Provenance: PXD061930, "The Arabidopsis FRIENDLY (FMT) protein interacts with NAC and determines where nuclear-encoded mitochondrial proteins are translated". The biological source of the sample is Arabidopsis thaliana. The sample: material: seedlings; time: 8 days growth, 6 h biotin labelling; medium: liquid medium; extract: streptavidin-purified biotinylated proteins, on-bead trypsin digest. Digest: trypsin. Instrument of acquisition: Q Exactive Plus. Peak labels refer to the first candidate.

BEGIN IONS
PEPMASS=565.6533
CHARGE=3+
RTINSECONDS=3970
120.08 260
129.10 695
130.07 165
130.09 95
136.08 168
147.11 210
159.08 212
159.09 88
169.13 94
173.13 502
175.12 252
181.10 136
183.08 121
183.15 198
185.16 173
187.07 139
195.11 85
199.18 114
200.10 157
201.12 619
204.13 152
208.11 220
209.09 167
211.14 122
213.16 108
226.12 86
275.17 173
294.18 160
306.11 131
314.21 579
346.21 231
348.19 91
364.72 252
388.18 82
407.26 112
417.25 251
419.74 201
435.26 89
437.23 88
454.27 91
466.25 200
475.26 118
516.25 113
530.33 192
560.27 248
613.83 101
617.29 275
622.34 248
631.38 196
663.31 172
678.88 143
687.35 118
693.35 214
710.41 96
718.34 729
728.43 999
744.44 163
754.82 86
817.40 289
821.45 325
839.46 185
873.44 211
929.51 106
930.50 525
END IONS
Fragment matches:
- y1-H2O+, 129.10
- y1-NH3+, 130.09
- y1+, 147.11
- AAG internal, 200.10
- y2+, 204.13
- b2-H2O+, 208.11
- b2-NH3+, 209.09
- b2+, 226.12
- y3+, 275.17
- ILS internal, 314.21
- y4+, 346.21
- y8++, 364.72
- SGDK internal, 388.18
- y5+, 417.25
- y9-H2O++, 419.74
- b4-NH3+, 435.26
- PTLAA internal, 454.27
- b9-H2O++, 475.26
- y6+, 530.33
- y13-NH3++, 613.83
- y13++, 622.34
- y7+, 631.38
- y14++, 678.88
- b7-H2O+, 693.35
- y8+, 728.43
- b8-H2O+, 821.45
- b8+, 839.46
Best hit: QPILSGDKQPTLAAAGK, 0.99
Mods: none
Monoisotopic mass: 1693.9363 Da
Matched intensity: 46%
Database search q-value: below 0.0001
Neutral mass: 1693.938 Da
Residues the ladder does not order: Q1-P2, S5-K8